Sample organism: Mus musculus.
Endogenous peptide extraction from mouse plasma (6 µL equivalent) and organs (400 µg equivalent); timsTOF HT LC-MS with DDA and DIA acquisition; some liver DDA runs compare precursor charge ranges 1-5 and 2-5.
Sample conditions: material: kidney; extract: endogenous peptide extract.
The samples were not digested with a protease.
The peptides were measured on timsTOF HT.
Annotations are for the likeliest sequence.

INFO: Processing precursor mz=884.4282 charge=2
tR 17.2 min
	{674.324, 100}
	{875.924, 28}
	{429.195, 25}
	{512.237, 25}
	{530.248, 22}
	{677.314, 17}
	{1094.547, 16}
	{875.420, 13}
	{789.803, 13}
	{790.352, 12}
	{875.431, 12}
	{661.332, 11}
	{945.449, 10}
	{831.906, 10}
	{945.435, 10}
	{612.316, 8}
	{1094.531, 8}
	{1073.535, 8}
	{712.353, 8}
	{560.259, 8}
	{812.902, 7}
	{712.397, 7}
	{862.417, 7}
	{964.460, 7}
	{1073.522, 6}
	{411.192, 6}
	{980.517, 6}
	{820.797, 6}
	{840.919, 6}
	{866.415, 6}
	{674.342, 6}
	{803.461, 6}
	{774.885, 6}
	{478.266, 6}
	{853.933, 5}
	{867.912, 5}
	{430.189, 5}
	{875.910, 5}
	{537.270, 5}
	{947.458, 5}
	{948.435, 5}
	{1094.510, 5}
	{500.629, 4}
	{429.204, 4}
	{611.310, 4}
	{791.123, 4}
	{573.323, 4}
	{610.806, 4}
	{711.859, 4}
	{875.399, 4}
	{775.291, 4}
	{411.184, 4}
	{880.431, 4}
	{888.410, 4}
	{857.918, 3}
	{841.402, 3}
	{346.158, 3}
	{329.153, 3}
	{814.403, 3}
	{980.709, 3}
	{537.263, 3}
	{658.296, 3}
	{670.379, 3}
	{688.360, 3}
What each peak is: 674.324 is y6; 888.410 is y8; 945.435 is y9; 1073.535 is y10; 537.270 is y10(2+); 610.806 is y11(2+); 661.332 is y12(2+); 711.859 is y13(2+); 812.902 is y15(2+); 346.158 is b3; 880.431 is b8; 1094.531 is b10; 774.885 is b14(2+); 831.906 is b15(2+); 429.195 is b4-H2O; 530.248 is b5-H2O; 677.314 is b6-H2O; 862.417 is b8-H2O; 875.420 is prec-H2O(2+); 875.910 is prec-NH3(2+); 478.266 is TTFK internal; 611.310 is y11(2+)+i
Hits: {"[+42.0106]-TTTTTFKGVDPNSRNS": 0.99}
Modifications: acetylation on the N-terminus
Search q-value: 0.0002
Measured neutral mass: 1766.842 Da
Order not shown by the fragments: V9-D10, P11-R14